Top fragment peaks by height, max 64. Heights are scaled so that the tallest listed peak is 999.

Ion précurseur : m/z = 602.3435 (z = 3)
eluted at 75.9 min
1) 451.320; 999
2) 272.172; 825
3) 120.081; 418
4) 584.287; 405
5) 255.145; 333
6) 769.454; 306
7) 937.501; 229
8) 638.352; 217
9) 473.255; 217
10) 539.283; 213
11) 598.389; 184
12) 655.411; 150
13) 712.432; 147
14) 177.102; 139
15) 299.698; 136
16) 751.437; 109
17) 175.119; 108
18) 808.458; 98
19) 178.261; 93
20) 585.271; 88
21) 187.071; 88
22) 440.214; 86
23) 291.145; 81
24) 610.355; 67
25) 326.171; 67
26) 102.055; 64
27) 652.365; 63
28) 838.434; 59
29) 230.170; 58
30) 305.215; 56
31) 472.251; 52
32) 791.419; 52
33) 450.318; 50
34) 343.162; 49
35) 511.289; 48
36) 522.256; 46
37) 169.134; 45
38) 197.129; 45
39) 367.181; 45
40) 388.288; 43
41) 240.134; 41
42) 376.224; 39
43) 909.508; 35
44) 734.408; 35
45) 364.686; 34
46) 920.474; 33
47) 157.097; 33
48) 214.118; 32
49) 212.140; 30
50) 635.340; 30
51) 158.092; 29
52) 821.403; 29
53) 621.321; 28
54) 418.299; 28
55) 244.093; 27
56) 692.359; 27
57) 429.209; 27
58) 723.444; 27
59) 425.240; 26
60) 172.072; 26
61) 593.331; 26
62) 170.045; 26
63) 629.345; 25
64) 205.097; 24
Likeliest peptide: VPVENVLGEVGGGFK(+304.21), confident, 99%
PTMs: a TMTpro tag on K15
Chemical formula: C76[13C]7H134N18[15N]2O24
Precursor error: +1.7 ppm
Explained intensity: 60%
Bond coverage: 12 of 14
Protein match: Complex I assembly factor ACAD9, mitochondrial (Acad9, Q8JZN5)
Location: 284-298
Organism: Mus musculus
Observed mass: 1804.009 Da
Order not fixed by the main ion series: V1-P2, V3-E4
Explained peaks: 102.06: E immonium; 120.08: F immonium; 157.10: internal VG; 169.13: a2; 172.07: internal GGG; 177.10: internal GF-CO; 187.07: internal GE; 197.13: b2; 205.10: internal GF; 214.12: internal NV; 244.09: internal EN; 299.70: y2++; 305.22: cleaved tag; 326.17: internal PVE; 343.16: internal VEN; 425.24: b4; 440.21: internal PVEN; 451.32: y1; 511.29: a5; 522.26: b5-NH3; 539.28: b5; 598.39: y2; 610.36: a6; 621.32: b6-NH3; 638.35: b6; 652.37: internal PVENVL; 655.41: y3; 712.43: y4; 723.44: a7; 734.41: b7-NH3; 751.44: b7; 769.45: y5; 808.46: b8; 909.51: a9; 920.47: b9-NH3; 937.50: b9

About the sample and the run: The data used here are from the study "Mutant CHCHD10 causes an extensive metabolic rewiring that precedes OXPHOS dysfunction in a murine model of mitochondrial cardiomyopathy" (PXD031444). Sample organism: Mus musculus. Sample conditions: material: heart. Protease used: trypsin. Acquired on Orbitrap Fusion Lumos with HCD.